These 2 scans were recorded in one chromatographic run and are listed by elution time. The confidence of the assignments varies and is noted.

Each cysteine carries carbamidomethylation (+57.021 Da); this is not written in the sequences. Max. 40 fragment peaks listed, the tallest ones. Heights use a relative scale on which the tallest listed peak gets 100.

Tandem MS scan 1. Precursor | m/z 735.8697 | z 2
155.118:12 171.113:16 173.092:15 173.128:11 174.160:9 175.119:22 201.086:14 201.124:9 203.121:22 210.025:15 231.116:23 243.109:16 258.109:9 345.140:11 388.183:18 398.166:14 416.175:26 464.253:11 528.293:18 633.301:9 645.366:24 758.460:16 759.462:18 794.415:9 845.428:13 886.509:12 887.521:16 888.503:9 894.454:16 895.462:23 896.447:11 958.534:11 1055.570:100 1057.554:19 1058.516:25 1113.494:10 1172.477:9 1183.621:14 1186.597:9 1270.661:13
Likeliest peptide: no reliable match
Precursor neutral mass: 1469.725 Da

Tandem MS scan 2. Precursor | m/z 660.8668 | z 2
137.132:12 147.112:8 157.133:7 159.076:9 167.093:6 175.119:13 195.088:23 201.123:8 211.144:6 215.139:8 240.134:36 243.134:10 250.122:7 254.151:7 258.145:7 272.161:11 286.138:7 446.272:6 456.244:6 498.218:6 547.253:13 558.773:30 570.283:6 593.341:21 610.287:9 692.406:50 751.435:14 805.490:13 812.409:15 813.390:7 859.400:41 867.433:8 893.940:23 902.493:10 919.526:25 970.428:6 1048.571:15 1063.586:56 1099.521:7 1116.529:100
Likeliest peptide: no confident match
Precursor neutral mass: 1319.719 Da

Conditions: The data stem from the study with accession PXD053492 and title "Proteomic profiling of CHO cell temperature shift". The specimen is from Cricetulus griseus. The sample: strain: CHO-K1 (monoclonal antibody producing); material: cells; medium: SFM-II; treatment: 37 °C (no shift). Digestion was done with trypsin. Acquisition: HCD on Orbitrap Eclipse.